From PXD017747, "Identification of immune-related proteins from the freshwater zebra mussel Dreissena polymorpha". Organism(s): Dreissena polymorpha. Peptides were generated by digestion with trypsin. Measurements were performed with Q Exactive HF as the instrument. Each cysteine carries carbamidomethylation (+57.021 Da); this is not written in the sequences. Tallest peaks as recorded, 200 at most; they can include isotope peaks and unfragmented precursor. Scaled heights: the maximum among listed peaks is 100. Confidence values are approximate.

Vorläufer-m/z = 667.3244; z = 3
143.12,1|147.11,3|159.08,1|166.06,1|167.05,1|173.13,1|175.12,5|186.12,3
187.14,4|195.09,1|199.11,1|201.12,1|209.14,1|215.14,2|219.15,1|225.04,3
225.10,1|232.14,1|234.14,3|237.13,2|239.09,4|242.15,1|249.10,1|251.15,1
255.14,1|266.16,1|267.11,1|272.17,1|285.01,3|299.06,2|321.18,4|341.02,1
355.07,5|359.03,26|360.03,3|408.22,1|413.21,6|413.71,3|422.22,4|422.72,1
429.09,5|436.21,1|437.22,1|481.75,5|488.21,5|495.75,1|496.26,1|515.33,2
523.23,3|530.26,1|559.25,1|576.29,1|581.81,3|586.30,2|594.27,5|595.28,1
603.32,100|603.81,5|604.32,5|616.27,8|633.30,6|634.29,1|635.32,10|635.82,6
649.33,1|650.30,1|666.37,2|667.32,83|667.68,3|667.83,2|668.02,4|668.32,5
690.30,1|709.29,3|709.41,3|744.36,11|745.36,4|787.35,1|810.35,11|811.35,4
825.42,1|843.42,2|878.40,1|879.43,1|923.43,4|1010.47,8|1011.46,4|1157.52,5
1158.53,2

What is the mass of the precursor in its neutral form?
Using (m/z − 1.00728) × 3, the mass is 1998.951 Da.

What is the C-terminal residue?
Lysine, written K.

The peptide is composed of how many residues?
19 residues in total.

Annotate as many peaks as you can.
147.11 y1, 234.14 y2, 321.18 y3, 436.21 y4, 523.23 y5, 594.27 y6, 709.29 y7, 810.35 y8, 923.43 y9, 1010.47 y10, 1157.52 y11, 488.21 b4, 559.25 b5, 616.27 b6, 744.36 b7, 843.42 b8, 422.22 b8++, 495.75 b9++, 825.42 b8-H2O, 413.21 b8-H2O++, 530.26 b10-H2O++, 667.32 p+++, 413.71 b8-H2O++ M+1, 422.72 b8++ M+1, 595.28 y6 M+1, 745.36 b7 M+1, 811.35 y8 M+1, 1158.53 y11 M+1

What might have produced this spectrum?
TRDDAGKVFSITDASDSSK
Confidence in the match: 0.99
Alternatives: n/a

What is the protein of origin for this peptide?
Cadherin (DPMN_007529, A0A9D4MXI7), residues 2437 to 2455; the same sequence is also encoded elsewhere (other genes: 1).